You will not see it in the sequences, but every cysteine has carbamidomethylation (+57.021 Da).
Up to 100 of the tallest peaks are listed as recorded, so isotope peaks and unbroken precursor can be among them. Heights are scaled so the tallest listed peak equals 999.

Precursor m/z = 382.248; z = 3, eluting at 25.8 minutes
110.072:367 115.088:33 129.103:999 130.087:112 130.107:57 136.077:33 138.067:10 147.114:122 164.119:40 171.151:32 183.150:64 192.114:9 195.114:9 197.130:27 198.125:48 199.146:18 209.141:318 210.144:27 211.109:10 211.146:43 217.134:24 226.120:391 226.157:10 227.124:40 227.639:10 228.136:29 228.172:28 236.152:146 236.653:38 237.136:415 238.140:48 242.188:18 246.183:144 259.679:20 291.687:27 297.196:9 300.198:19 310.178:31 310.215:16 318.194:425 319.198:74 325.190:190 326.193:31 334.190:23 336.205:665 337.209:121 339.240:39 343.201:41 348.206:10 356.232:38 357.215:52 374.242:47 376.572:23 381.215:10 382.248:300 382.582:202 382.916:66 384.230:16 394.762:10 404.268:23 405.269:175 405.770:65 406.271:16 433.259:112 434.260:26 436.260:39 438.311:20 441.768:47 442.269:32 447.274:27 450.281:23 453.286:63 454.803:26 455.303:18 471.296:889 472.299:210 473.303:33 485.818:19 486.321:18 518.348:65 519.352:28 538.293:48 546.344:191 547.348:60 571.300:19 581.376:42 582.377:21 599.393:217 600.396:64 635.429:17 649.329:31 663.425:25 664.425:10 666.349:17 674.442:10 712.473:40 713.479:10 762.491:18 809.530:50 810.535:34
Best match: HVVPIKPQVK - near certain
Chemical formula: C54H93N15O12
Calculated mass: 1143.7128 Da
Protein: Mitotic interactor and substrate of PLK1 (MISP, Q8IVT2)
Organism: Homo sapiens
Residues whose order the peaks leave open: H1-V2
What each peak is: 147.114 -> y1 +K, 246.183 -> y2 +V, 374.242 -> y3 +Q, 471.296 -> y4 +P, 236.152 -> y4++, 599.393 -> y5 +K, 300.198 -> y5++, 712.473 -> y6 +I, 809.530 -> y7 +P, 405.269 -> y7++, 454.803 -> y8++ +V, 237.136 -> b2 +HV, 336.205 -> b3 +V, 433.259 -> b4 +P, 217.134 -> b4++, 546.344 -> b5 +I, 674.442 -> b6 +K, 450.281 -> b8++ +PQ, 129.103 -> y1-H2O, 130.087 -> y1-NH3, 228.172 -> y2-H2O, 356.232 -> y3-H2O, 357.215 -> y3-NH3, 453.286 -> y4-H2O, 227.639 -> y4-NH3++, 291.687 -> y5-NH3++, 318.194 -> b3-H2O, 441.768 -> b8-NH3++, 209.141 -> a2, 518.348 -> a5, 376.572 -> precursor-NH3+++, 382.248 -> precursor+++, 171.151 -> internal VV-CO, 183.150 -> internal PI-CO, 197.130 -> internal VP, 198.125 -> internal PQ-CO, 199.146 -> internal VV, 211.146 -> internal PI, 226.120 -> internal PQ, 226.157 -> internal KP, 228.136 -> internal QV, 242.188 -> internal IK, 310.215 -> internal VPI, 325.190 -> internal PQV, 339.240 -> internal PIK, 438.311 -> internal VPIK, 663.425 -> internal PIKPQV, 110.072 -> imm. H, 130.107 -> y1-H2O 13C, 210.144 -> a2 13C, 227.124 -> internal PQ 13C, 236.653 -> y4++ 13C, 238.140 -> b2 13C, 319.198 -> b3-H2O 13C, 326.193 -> internal PQV 13C, 337.209 -> b3 13C, 382.582 -> precursor+++ 13C, 382.916 -> precursor+++ 13C2, 405.770 -> y7++ 13C, 406.271 -> y7++ 13C2, 434.260 -> b4 13C, 442.269 -> b8-NH3++ 13C, 455.303 -> y8++ 13C, 472.299 -> y4 13C, 473.303 -> y4 13C2, 519.352 -> a5 13C, 547.348 -> b5 13C, 600.396 -> y5 13C, 664.425 -> internal PIKPQV 13C, 713.479 -> y6 13C, 810.535 -> y7 13C

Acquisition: organism=Homo sapiens. Method used for fragmentation: HCD.